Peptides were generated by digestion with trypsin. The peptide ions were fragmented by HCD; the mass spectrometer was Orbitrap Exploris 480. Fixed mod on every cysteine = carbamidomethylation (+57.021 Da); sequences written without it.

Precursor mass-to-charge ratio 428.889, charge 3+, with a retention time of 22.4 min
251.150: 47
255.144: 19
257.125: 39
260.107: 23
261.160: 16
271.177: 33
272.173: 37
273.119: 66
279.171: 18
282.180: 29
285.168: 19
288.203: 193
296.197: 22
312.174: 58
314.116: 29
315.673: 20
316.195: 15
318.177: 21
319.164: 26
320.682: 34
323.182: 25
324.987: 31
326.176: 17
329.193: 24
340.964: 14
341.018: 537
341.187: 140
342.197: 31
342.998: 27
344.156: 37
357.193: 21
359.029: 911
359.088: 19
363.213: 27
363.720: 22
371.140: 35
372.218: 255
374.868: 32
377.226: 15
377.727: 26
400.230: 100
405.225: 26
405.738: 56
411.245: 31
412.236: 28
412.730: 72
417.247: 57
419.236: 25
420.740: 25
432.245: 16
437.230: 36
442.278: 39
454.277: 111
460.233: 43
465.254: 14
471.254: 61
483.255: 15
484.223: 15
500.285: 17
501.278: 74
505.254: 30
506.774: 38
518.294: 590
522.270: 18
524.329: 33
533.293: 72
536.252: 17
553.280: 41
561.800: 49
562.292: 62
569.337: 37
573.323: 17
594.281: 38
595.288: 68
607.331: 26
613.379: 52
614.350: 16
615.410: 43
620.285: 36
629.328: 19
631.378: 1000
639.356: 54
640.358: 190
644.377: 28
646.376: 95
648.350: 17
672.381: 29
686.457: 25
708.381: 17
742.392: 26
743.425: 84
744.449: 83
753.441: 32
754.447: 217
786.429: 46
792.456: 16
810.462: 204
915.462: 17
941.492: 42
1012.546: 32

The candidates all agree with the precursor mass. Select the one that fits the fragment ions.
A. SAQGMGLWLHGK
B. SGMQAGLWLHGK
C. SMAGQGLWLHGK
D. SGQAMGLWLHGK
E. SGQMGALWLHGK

Pick D, SGQAMGLWLHGK. Matched ions (b and y): 11 for A, 8 for B, 8 for C, 13 for D and 9 for E.

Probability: 99%
What each peak is: 273.12 [b3]; 312.17 [y5-NH3^2]; 320.68 [y5^2]; 323.18 [y3-H2O]; 344.16 [b4]; 377.23 [y6^2]; 405.74 [y7^2]; 454.28 [y4]; 471.25 [y8^2]; 506.77 [y9^2]; 562.29 [y10-NH3^2]; 640.36 [y5]; 753.44 [y6]; 810.46 [y7]; 941.49 [y8]; 1012.55 [y9]
Probable second peptide in the scan: IEAGEFDLVHR (3+), giving 411.25 [y3]; 524.33 [y4]; 639.36 [y5]; 786.43 [y6]